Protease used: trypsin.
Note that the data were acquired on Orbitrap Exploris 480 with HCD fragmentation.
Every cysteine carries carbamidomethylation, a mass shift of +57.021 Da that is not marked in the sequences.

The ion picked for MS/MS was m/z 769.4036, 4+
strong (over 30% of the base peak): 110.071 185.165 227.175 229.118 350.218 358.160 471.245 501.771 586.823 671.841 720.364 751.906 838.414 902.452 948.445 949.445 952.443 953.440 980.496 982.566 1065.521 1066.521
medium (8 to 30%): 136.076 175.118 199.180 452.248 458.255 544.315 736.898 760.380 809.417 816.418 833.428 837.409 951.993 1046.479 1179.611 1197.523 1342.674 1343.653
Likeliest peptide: VIHVLTHDSIGVGEDGPTHQPVEQLAGLR 0.90
Chemical formula: C134H216N40O43
Calculated mass: 3073.5945 Da
Precursor error: -3.0 ppm
Matched intensity: 36%
Cleavages seen: 11 of 28
Measured neutral mass: 3073.585 Da
Ions assigned: 110.071 Imm-H; 175.118 y1; 185.165 a2; 350.218 b3; 458.255 b8²⁺; 501.771 b9²⁺; 586.823 b11²⁺; 751.906 y14²⁺; 809.417 y15²⁺; 838.414 y24³⁺; 902.452 y17²⁺; 951.993 y18²⁺; 980.496 y19²⁺; 982.566 y9